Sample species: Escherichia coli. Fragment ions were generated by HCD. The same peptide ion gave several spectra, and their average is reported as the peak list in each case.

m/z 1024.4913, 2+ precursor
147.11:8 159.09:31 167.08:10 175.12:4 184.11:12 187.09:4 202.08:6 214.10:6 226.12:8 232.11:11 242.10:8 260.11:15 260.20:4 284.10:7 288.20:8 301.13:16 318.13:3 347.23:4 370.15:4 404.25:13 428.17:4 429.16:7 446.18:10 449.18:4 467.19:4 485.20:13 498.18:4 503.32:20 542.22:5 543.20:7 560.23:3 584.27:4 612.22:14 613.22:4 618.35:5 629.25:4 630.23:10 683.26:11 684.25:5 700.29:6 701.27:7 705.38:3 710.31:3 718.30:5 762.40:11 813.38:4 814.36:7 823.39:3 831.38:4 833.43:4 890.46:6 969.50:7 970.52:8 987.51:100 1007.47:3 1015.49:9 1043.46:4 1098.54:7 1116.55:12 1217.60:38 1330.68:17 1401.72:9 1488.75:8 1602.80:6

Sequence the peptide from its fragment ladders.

The precursor has m/z 1024.4913 and charge 2+, which gives a neutral mass of 2046.968 Da.

We read the y series from the C-terminus, starting from water plus a proton (19.018):
y1 147.11: +128.09 = K
y2 260.20: +113.09 = L/I
y3 347.23: +87.03 = S
y4 404.25: +57.02 = G
y5 503.32: +99.07 = V
y6 618.35: +115.03 = D
y7 705.38: +87.03 = S
y8 762.40: +57.02 = G
y9 833.43: +71.03 = A
y10 890.46: +57.03 = G
y11 987.51: +97.05 = P
y12 1116.55: +129.04 = E
y13 1217.60: +101.05 = T
y14 1330.68: +113.08 = L/I
y15 1401.72: +71.04 = A
y16 1488.75: +87.03 = S
y17 1602.80: +114.05 = N
Spacing between the final y ion and MH+: 445.18 = a gap of unknown composition

b series, N-terminal residue first, counted from a proton (1.007):
b2 260.11: +259.10 = perhaps C + R, or M + Q (order unknown)
b3 446.18: +186.07 = W
b4 560.23: +114.05 = N
b6 718.30: +158.07 = perhaps A + S, or G + T (order unknown)
b7 831.38: +113.08 = L/I

Partial sequence: <259.10>WNSALTEPGAGSDVGSLK. L stands for leucine or isoleucine, which have the same mass.

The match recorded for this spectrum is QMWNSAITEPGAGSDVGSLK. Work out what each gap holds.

The gap of 259.10 is QM, calculated 259.099.
Whole peptide: calculated 2046.968 Da, measured 2046.968.

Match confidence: very high, 99%
Marked peaks:
987.51 → y11+
1217.60 → y13+
159.09 → Imm-W
503.32 → y5+
1330.68 → y14+
301.13 → internal WN
260.11 → b2+
404.25 → y4+
485.20 → internal PGAGSD
1116.55 → y12+
762.40 → y8+
232.11 → a2+
446.18 → b3+
630.23 → b5-NH3+
1401.72 → y15+
1015.49 → parent-H2O++
242.10 → b2-H2O+
1488.75 → y16+
147.11 → y1+
226.12 → internal PGA
1098.54 → y12-H2O+
543.20 → b4-NH3+
969.50 → y11-H2O+
701.27 → b6-NH3+
814.36 → b7-NH3+
429.16 → b3-NH3+
700.29 → b6-H2O+
1602.80 → y17+
890.46 → y10+
202.08 → internal NS
718.30 → b6+
542.22 → b4-H2O+
618.35 → y6+
1043.46 → b9-H2O+
428.17 → b3-H2O+
833.43 → y9+
260.20 → y2+
629.25 → b5-H2O+
347.23 → y3+
831.38 → b7+
560.23 → b4+
705.38 → y7+
318.13 → internal MW